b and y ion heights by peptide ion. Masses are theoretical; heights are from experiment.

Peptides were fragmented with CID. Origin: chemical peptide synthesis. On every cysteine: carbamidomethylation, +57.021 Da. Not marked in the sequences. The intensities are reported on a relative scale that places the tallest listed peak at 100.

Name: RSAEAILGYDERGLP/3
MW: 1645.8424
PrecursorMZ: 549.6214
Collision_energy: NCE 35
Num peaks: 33
158.092 1 b3++
229.155 1 y2
244.140 1 b2
258.132 1 b5++
286.164 1 y5++
286.176 1 y3
314.674 1 b6++
371.216 2 b7++
399.727 2 b8++
425.209 1 y7++
442.277 1 y4
444.220 1 b4
453.719 1 y8++
481.259 1 b9++
510.261 2 y9++
515.257 1 b5
538.772 1 b10++
571.320 1 y5
603.293 1 b11++
628.341 2 b6
681.344 2 b12++
686.347 1 y6
702.362 1 y13++
709.855 12 b13++
741.425 1 b7
766.397 100 b14++
798.447 1 b8
849.410 1 y7
906.432 1 y8
961.510 1 b9
1019.516 1 y9
1076.537 1 b10
1403.717 1 y13

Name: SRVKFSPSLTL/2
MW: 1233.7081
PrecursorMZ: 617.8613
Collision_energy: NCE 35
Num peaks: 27
233.150 19 y2
244.140 13 b2
309.690 1 b5++
343.209 64 b3
346.234 4 y3
353.206 2 b6++
401.732 6 b7++
433.266 2 y4
445.248 7 b8++
446.761 5 y8++
471.304 40 b4
496.295 6 y9++
501.790 83 b9++
530.318 76 y5
552.314 100 b10++
574.345 2 y10++
617.350 1 y6
618.372 1 b5
705.404 49 b6
764.419 10 y7
802.457 8 b7
889.489 15 b8
892.514 88 y8
991.582 16 y9
1002.573 49 b9
1103.621 3 b10
1147.683 1 y10

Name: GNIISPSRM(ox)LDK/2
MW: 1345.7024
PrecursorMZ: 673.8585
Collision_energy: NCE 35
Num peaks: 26
262.140 7 y2
285.156 46 b3
375.224 4 y3
383.200 1 y6++
398.240 12 b4
413.233 1 b8++
431.726 11 y7++
475.242 23 y8++
485.272 14 b5
522.259 6 y4
531.784 38 y9++
543.292 2 b10++
582.325 2 b6
588.326 21 y10++
600.806 4 b11++
645.348 8 y11++
678.360 1 y5
765.392 3 y6
825.458 6 b8
862.445 75 y7
949.477 100 y8
972.493 4 b9
1062.561 30 y9
1085.577 16 b10
1175.645 1 y10
1200.604 36 b11